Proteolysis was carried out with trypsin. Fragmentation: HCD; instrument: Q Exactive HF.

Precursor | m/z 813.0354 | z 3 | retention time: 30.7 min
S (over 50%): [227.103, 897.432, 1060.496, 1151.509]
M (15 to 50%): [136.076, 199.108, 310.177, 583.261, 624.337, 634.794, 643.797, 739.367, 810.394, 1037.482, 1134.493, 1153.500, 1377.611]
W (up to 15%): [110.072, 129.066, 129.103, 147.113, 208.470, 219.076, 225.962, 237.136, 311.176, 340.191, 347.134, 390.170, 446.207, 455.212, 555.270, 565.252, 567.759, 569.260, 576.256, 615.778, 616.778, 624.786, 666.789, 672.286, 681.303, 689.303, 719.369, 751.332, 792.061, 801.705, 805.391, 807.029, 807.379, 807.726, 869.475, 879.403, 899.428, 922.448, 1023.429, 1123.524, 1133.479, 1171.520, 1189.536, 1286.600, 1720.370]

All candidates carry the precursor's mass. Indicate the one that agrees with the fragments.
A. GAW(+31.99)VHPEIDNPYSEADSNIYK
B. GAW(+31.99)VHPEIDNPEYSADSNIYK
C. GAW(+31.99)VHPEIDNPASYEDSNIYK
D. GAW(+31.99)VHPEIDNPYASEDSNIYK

Candidate B, GAW(+31.99)VHPEIDNPEYSADSNIYK.

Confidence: 0.90
Identified fragments: y(1) +K at 147.113, y(2) +Y at 310.177, y(5) +SNI at 624.337, y(6) +D at 739.367, y(7) +A at 810.394, y(8) +S at 897.432, y(9) +Y at 1060.496, y(10) +E at 1189.536, y(11) +P at 1286.600, y(11) 2+ at 643.797, y(15) 2+ at 879.403, b(2) +GA at 129.066, b(3) +W(+31.99) at 347.134, b(4) +V at 446.207, b(5) +H at 583.261, b(8) +PEI at 922.448, b(9) +D at 1037.482, b(10) +N at 1151.509, b(10) 2+ at 576.256, b(11) 2+ +P at 624.786, b(12) +E at 1377.611, b(12) 2+ at 689.303, y(1)-H2O at 129.103, y(10)-H2O at 1171.520, y(11)-H2O 2+ at 634.794, b(5)-H2O at 565.252, b(10)-H2O at 1133.479, b(10)-NH3 at 1134.493, b(11)-H2O 2+ at 615.778, a(5) at 555.270, a(10) at 1123.524, precursor-H2O 3+ at 807.029, internal-PE-CO at 199.108, internal-PE at 227.103, internal-VH at 237.136, internal-PEID at 455.212, internal-PEIDN at 569.260, immonium H at 110.072, immonium Y at 136.076